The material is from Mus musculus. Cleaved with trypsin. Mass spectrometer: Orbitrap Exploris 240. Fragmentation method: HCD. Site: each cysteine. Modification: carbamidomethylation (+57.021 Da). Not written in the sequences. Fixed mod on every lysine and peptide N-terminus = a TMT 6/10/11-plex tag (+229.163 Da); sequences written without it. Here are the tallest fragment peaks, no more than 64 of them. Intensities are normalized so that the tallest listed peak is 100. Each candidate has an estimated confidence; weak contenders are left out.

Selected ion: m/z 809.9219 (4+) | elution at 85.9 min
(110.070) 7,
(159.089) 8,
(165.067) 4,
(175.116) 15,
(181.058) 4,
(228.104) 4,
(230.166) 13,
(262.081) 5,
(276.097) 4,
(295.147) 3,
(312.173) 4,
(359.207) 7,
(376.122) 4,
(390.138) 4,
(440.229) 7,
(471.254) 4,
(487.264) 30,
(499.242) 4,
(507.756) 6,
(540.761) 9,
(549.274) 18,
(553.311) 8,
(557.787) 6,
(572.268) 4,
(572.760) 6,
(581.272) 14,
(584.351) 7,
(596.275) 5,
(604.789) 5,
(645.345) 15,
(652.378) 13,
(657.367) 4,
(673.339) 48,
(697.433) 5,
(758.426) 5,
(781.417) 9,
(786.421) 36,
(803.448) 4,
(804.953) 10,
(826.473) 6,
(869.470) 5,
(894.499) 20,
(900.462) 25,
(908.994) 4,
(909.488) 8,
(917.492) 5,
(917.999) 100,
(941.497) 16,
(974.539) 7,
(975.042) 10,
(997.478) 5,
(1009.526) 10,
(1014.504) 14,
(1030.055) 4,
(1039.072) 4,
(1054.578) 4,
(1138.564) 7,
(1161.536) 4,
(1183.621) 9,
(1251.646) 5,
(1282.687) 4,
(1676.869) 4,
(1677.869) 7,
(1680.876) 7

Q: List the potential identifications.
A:
- EQWLNNM(+15.99)QIPEKLEDLEVIQHR, 0.99

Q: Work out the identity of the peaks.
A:
- 110.070: imm H
- 159.089: imm W
- 175.116: y1
- 230.166: tag ion
- 262.081: internal NM(+15.99)
- 276.097: internal M(+15.99)Q
- 295.147: y2-NH3
- 312.173: y2
- 359.207: b1
- 376.122: internal NNM(+15.99)
- 390.138: internal NM(+15.99)Q
- 440.229: y3
- 487.264: b2
- 553.311: y4
- 584.351: internal PEK
- 645.345: a3
- 652.378: y5
- 673.339: b3
- 697.433: internal IPEK
- 758.426: a4
- 781.417: y6
- 786.421: b4
- 804.953: y11++
- 826.473: internal PEKLE
- 869.470: y12++
- 894.499: y7
- 900.462: b5
- 908.994: y13-H2O++
- 909.488: y13-NH3++
- 917.999: y13++
- 941.497: internal PEKLED
- 974.539: y14++
- 975.042: y14++ M+1
- 997.478: b6-NH3
- 1009.526: y8
- 1014.504: b6
- 1030.055: y15-NH3++
- 1138.564: y9
- 1161.536: b7
- 1251.646: y10

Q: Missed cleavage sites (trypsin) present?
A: The missed-cleavage count is 1, with no cut after K12.

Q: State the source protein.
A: Spectrin beta chain, non-erythrocytic 1 (Sptbn1, Q62261), residues 869 to 890.

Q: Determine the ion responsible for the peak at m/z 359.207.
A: m/z 359.207 = b1; the first residue (E), charge 1+.